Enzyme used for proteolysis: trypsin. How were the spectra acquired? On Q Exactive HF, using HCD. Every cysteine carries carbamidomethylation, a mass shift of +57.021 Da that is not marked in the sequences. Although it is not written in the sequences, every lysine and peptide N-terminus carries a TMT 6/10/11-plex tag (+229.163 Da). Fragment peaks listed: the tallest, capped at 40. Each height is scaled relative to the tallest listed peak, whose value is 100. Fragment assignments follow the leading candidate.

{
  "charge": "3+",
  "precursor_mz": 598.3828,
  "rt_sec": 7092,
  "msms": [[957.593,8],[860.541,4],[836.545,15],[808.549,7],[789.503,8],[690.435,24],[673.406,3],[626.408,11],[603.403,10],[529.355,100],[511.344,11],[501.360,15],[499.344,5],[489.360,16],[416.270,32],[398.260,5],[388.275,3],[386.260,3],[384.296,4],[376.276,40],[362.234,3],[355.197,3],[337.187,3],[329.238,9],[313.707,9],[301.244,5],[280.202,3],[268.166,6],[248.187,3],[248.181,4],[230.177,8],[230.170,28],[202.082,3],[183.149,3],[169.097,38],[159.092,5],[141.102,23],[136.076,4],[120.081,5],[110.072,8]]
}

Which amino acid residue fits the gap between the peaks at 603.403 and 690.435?
The gap is 87.032, which matches serine (S), residue mass 87.032.

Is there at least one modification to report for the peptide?
No reportable modification.

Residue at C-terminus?
Lysine, written K.

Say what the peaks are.
376.276 is y1, 489.360 is y2, 603.403 is y3, 690.435 is y4, 789.503 is y5, 860.541 is y6, 957.593 is y7, 329.238 is b1, 416.270 is b2, 529.355 is b3, 626.408 is b4, 836.545 is b6, 673.406 is y4-17, 398.260 is b2-18, 511.344 is b3-18, 301.244 is a1, 388.275 is a2, 501.360 is a3, 808.549 is a6, 141.102 is internal PA-28, 169.097 is internal PA, 202.082 is internal SN, 268.166 is internal PAV, 355.197 is internal PAVS, 230.170 is whole tag

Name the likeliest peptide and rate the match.
1) VSLPPIPAVSNIK [0.99]

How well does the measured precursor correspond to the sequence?
The mass error is +2.1 ppm, as the calculated m/z is 598.3815.

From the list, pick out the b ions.
b1, b2, b3, b4 and b6.

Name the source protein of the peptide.
Ubiquitin-associated protein 1 (UBAP1, Q9NZ09), residues 252 to 264.